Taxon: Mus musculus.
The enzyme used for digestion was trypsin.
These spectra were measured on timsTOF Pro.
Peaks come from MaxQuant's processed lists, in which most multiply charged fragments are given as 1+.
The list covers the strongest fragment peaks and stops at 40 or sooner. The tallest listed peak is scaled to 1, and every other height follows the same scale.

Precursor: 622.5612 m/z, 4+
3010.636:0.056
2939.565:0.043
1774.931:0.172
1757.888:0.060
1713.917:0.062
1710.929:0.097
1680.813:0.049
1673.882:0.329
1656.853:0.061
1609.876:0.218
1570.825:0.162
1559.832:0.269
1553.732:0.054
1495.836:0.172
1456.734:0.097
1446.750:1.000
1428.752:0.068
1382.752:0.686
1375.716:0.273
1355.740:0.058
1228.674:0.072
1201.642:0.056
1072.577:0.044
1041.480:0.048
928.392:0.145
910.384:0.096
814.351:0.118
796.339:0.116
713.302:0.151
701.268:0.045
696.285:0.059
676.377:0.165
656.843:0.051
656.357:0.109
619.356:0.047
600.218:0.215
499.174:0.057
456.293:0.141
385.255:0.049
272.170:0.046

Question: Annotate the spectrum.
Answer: 1446.750 is y13+, 1382.752 is y13-CH4SO+, 1673.882 is y15+, 1375.716 is y12+, 1559.832 is y14+, 1609.876 is y15-CH4SO+, 600.218 is b5+, 1774.931 is y16+, 1495.836 is y14-CH4SO+, 676.377 is y6+, 713.302 is b6+, 928.392 is b8+, 456.293 is y4+, 814.351 is b7+, 796.339 is b7-H2O+, 1710.929 is y16-CH4SO+, 910.384 is b8-H2O+, 1228.674 is y11+, 1428.752 is y13-H2O+, 1656.853 is y15-NH3+, 1757.888 is y16-NH3+, 499.174 is b4+, 385.255 is y3+, 1041.480 is b9+, 619.356 is y5+, 272.170 is y2+, 1072.577 is y10+

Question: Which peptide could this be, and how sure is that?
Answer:
- SC(+57.02)HNTLTNIAM(+15.99)RPGLEGYALPR (99%)

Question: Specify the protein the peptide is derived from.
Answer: DNA replication licensing factor MCM5 (Mcm5, P49718), residues 174 to 195.

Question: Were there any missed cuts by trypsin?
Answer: Missed cleavages: none.

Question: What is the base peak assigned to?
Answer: m/z 1446.750 is labelled y13+, which refers to the last 13 residues (AMRPGLEGYALPR), charge 1+.